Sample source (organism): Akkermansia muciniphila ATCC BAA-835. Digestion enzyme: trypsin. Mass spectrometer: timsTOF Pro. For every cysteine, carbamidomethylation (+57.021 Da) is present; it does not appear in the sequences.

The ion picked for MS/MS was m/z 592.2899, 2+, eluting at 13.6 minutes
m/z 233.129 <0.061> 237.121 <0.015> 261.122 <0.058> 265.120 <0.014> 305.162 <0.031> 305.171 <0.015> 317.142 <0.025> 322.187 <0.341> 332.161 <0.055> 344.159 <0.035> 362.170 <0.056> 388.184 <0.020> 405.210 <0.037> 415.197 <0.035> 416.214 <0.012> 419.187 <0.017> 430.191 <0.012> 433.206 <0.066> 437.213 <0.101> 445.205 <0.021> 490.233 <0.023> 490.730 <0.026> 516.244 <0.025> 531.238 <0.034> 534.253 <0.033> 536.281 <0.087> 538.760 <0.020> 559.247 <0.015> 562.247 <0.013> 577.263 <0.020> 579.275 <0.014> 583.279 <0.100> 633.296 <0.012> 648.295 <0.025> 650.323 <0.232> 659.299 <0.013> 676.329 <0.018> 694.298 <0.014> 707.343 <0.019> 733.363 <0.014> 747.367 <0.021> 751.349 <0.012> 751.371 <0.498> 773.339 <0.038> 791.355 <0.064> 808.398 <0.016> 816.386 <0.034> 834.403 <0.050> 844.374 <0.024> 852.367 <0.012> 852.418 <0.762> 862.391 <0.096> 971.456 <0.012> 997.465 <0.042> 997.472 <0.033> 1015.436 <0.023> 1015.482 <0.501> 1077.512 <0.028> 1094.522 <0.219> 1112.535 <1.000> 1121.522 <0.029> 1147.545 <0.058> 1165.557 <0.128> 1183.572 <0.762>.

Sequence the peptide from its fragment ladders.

Neutral mass 1182.565 Da (precursor m/z 592.2899, 2+).

With water plus a proton (19.018) as the starting point, the y ladder from the C-terminus reads:
y2 322.187: +303.169 = a gap consistent with F + R
y3 437.213: +115.026 = D
y4 536.281: +99.068 = V
y5 650.323: +114.042 = N
y6 751.371: +101.048 = T
y7 852.418: +101.047 = T
y8 1015.482: +163.064 = Y
y9 1112.535: +97.053 = P
From the last y ion to the intact peptide (MH+): 71.04 = A

b ladder, read from the N-terminal end, beginning with a proton (1.007):
b? 332.161: +331.154 = an open gap
b? 433.206: +101.045 = T
b? 534.253: +101.047 = T
b? 648.295: +114.042 = N
b? 747.367: +99.072 = V
b? 862.391: +115.024 = D
The gap from the last b ion to the whole peptide (MH+, less water) is 303.17, which corresponds to a gap consistent with F + R

Partial sequence: APYTTNVD[gap 303.169].

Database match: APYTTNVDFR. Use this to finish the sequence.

- FR: calculated 303.170, observed 303.169
The peptide's calculated mass is 1182.567 Da.

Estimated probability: 0.99
Fragment matches: y9 at 1112.535, y7 at 852.418, prec at 1183.572, y8 at 1015.482, y6 at 751.371, y2 at 322.187, y5 at 650.323, y9-18 at 1094.522, y3 at 437.213, prec-18^2 at 583.279, b8 at 862.391, y4 at 536.281, b4 at 433.206, int PY-28 at 233.129, int PY at 261.122, int PYT at 362.170, b3 at 332.161, y7-18 at 834.403, a4 at 405.210, b4-18 at 415.197, int PYT-18 at 344.159, y8-18 at 997.472, b5 at 534.253, y2-17 at 305.162, b6 at 648.295, int TTN at 317.142, b5-18 at 516.244, b8-18 at 844.374, b7 at 747.367, int PYTTN at 577.263, int PYTTNV at 676.329, int YT-28 at 237.121, y6-18 at 733.363, int YT at 265.120, int TTNV at 416.214, y5-17 at 633.296, int TNVD at 430.191